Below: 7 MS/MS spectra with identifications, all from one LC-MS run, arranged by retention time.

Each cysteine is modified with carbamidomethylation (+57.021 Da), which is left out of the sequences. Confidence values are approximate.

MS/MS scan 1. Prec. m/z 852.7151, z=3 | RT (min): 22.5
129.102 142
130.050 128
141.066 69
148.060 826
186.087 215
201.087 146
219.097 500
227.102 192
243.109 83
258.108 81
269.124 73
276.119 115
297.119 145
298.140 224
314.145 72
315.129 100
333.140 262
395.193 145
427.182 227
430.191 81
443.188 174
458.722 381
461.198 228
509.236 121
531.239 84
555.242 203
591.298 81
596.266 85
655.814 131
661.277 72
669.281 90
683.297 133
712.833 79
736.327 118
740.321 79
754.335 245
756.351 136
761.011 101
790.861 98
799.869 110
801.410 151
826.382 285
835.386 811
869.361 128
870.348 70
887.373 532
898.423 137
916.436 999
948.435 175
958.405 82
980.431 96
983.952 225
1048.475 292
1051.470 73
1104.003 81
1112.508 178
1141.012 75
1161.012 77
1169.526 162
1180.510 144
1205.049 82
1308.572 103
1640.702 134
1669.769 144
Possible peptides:
* DGKETKAADPPAENSSAPEAEQGGAE | secure, 99%
Matched peaks: {"y1-H2O": 130.050, "y1": 148.060, "int QG": 186.087, "y2-H2O": 201.087, "y2": 219.097, "int PE": 227.102, "int QGG": 243.109, "y3-H2O": 258.108, "y3": 276.119, "int PAE": 298.140, "int QGGA": 314.145, "y4-H2O": 315.129, "y4": 333.140, "int PPAE": 395.193, "int PEAE": 427.182, "b4": 430.191, "y5-H2O": 443.188, "b9++": 458.722, "y5": 461.198, "int PPAEN": 509.236, "b5": 531.239, "int PEAEQ": 555.242, "b12++": 591.298, "int PPAENS": 596.266, "b13++": 655.814, "y7": 661.277, "b14++": 712.833, "b15++": 756.351, "b16-H2O++": 790.861, "b16++": 799.869, "b8": 801.410, "b17-H2O++": 826.382, "b17++": 835.386, "y9-H2O": 869.361, "y9-NH3": 870.348, "y9": 887.373, "b9-H2O": 898.423, "b9": 916.436, "b19++": 948.435, "y10": 958.405, "b20++": 983.952, "b21++": 1048.475, "b22++": 1112.508, "b23++": 1141.012, "b24-NH3++": 1161.012, "b24++": 1169.526, "b25++": 1205.049, "y17": 1640.702, "b17": 1669.769}

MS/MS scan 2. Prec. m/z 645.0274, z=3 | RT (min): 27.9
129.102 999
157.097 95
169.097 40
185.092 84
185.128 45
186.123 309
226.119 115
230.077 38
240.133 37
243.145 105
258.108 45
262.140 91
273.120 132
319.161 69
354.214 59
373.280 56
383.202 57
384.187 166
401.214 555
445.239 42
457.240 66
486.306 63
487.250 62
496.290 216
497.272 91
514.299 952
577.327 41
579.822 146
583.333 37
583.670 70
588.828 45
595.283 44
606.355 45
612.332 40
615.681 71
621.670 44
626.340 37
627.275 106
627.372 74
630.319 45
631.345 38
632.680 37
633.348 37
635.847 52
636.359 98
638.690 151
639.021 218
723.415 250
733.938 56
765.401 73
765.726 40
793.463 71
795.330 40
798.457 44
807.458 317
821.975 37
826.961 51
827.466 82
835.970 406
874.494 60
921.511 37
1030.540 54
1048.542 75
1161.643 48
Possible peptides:
* SPSGHTKLLPRSLAPAGKD picked at isotope +1 | probable, 90%
Matched peaks: {"a2": 157.097, "b2": 185.092, "int PAG": 226.119, "int APA": 240.133, "y2": 262.140, "y3": 319.161, "int PAGK": 354.214, "y5": 487.250, "y10-H2O++": 497.272, "y17+++": 583.333, "y17+++ M+1": 583.670, "y18+++": 615.681, "precursor-H2O+++": 638.690, "precursor-NH3+++": 639.021, "b14++": 723.415, "y14++": 733.938, "y15-H2O++": 793.463, "b16-H2O++": 798.457, "b16++": 807.458, "y16-H2O++": 821.975, "b17-H2O++": 826.961, "b17-H2O++ M+1": 827.466, "b17++": 835.970, "y17++": 874.494, "b9": 921.511}

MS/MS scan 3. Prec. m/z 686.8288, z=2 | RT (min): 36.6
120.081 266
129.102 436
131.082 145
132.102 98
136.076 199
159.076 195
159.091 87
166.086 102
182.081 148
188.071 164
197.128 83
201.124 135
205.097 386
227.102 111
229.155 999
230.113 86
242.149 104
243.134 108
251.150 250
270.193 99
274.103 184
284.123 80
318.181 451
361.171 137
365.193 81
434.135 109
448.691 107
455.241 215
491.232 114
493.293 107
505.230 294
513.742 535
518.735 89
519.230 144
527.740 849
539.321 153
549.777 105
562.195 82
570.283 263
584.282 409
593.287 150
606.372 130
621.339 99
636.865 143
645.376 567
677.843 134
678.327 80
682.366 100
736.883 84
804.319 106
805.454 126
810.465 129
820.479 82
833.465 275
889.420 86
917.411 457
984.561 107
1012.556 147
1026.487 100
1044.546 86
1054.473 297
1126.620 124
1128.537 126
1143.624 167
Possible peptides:
* TGDCQKNIHLW picked at isotope +1 | secure, 99%
Matched peaks: {"a2": 131.082, "b2": 159.076, "immonium W": 159.091, "y1": 205.097, "b3": 274.103, "y2": 318.181, "int NIH": 365.193, "b4": 434.135, "y3": 455.241, "b9-H2O++": 518.735, "b9-NH3++": 519.230, "b9++": 527.740, "y8++": 549.777, "b5": 562.195, "b10++": 584.282, "y5": 682.366, "y6": 810.465, "a8": 889.420, "b8": 917.411, "b9": 1054.473}

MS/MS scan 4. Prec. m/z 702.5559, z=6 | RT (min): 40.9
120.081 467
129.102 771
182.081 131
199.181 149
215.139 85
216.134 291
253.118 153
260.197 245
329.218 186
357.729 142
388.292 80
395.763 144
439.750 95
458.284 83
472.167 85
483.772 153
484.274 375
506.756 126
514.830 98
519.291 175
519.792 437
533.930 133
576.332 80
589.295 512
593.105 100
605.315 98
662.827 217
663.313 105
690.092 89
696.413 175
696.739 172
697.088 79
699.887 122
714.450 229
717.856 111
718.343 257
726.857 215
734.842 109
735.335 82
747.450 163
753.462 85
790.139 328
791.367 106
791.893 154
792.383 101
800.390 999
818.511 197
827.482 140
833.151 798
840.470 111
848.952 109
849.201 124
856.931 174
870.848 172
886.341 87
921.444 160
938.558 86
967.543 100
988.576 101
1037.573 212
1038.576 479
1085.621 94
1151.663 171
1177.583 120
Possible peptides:
* SKIKTLFPLIEAKKKDQVTAQEIFQDNHEDGPTAKKL picked at isotope +1 | probable, 90%
Matched peaks: {"immonium F": 120.081, "int TL": 215.139, "b2": 216.134, "y2": 260.197, "b3": 329.218, "y7++": 357.729, "y3": 388.292, "b8++": 458.284, "b9++": 514.830, "y14+++": 533.930, "y11++": 605.315, "y12++": 662.827, "b18+++": 690.092, "y7": 714.450, "y13-H2O++": 717.856, "y13-NH3++": 718.343, "y13++": 726.857, "b20+++": 747.450, "b21+++": 790.139, "y14++": 800.390, "b7": 818.511, "b22+++": 833.151, "y15++": 856.931, "b23+++": 870.848}

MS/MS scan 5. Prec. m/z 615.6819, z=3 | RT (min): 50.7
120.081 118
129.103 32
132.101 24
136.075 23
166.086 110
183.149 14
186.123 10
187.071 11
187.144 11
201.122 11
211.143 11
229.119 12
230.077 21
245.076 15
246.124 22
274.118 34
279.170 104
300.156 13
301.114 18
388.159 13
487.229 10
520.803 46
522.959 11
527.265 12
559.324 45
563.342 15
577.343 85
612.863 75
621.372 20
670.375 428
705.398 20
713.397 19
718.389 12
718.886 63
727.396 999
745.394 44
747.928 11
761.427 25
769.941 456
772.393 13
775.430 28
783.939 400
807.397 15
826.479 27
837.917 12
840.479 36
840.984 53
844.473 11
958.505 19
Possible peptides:
* NVRRQATTIIADNIIF | secure, 99%
Matched peaks: {"immonium F": 120.081, "y1": 166.086, "a2": 186.123, "int AD": 187.071, "int DN": 230.077, "y2": 279.170, "int IAD": 300.156, "int ADN": 301.114, "b9++": 520.803, "b10++": 577.343, "b11++": 612.863, "b12++": 670.375, "b13-H2O++": 718.389, "b13-NH3++": 718.886, "b13++": 727.396, "b14-NH3++": 775.430, "b14++": 783.939, "b15++": 840.479, "b15++ M+1": 840.984}

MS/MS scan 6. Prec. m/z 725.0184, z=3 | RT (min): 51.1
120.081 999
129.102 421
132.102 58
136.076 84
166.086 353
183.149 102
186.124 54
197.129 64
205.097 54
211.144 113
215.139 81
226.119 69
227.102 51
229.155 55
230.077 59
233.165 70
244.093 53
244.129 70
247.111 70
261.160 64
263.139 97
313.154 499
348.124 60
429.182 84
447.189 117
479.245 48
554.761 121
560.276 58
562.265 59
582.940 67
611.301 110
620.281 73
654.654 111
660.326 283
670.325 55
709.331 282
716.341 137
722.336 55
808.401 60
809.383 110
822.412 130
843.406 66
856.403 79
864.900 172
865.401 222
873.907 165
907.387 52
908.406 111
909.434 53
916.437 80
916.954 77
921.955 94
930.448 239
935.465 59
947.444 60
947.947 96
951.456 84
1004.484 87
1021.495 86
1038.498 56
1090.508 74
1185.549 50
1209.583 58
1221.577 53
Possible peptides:
* KDNFGFIETANHDKEIFF picked at isotope +1 | secure, 99%
Matched peaks: {"immonium F": 120.081, "y1": 166.086, "int FG": 205.097, "b2-H2O": 226.119, "b2-NH3": 227.102, "int DN": 230.077, "int FI-CO": 233.165, "b2": 244.129, "int FI": 261.160, "y2": 313.154, "b5": 562.265, "y10++": 611.301, "b6": 709.331, "b14++": 809.383, "b7": 822.412, "b15-H2O++": 864.900, "b15-NH3++": 865.401, "b15++": 873.907, "b16++": 930.448, "y7": 935.465, "b8": 951.456, "y10": 1221.577}

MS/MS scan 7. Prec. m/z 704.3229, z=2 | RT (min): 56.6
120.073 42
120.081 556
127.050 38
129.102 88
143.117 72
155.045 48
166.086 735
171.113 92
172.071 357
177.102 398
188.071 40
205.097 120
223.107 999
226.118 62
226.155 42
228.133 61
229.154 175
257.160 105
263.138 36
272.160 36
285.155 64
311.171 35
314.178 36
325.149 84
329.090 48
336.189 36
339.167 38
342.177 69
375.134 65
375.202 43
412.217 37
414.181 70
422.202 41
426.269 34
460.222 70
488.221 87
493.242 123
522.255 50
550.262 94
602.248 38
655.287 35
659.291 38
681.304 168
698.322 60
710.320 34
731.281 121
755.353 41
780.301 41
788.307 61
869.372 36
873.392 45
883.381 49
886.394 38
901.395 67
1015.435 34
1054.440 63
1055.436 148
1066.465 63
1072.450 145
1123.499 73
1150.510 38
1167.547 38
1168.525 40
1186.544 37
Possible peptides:
* GNIGPAGMGMEGIGF | secure, 98%
Matched peaks: {"immonium F": 120.081, "int IG-CO": 143.117, "b2-NH3": 155.045, "y1": 166.086, "int IG": 171.113, "b2": 172.071, "y2-H2O": 205.097, "y2": 223.107, "int GPA": 226.118, "int NI": 228.133, "a3": 257.160, "b3": 285.155, "b4-NH3": 325.149, "y3": 336.189, "b4": 342.177, "int GMEG": 375.134, "y4-H2O": 375.202, "int PAGMG": 414.181, "b5-NH3": 422.202, "b6-NH3": 493.242, "y5": 522.255, "b7-NH3": 550.262, "b8-NH3": 681.304, "b8": 698.322, "y7": 710.320, "b9": 755.353, "b10-NH3": 869.372, "b10": 886.394, "b11": 1015.435, "b12-H2O": 1054.440, "b12-NH3": 1055.436, "y11": 1066.465, "b12": 1072.450, "y12": 1123.499, "b13-H2O": 1167.547, "b13-NH3": 1168.525}

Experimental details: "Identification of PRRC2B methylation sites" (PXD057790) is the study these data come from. Organism of origin: Homo sapiens. Anti-HA immunoprecipitation from HEK 293T cells; S-trap digestion with chymotrypsin, reduction and alkylation, Oasis HLB cleanup; nanoAcquity nanoLC on Q Exactive Plus, DDA Top10; Proteome Discoverer search for arginine methylation. Conditions of this sample: strain: HEK 293T; extract: chymotrypsin digest. The proteins underwent chymotrypsin digestion. Dissociation method: HCD.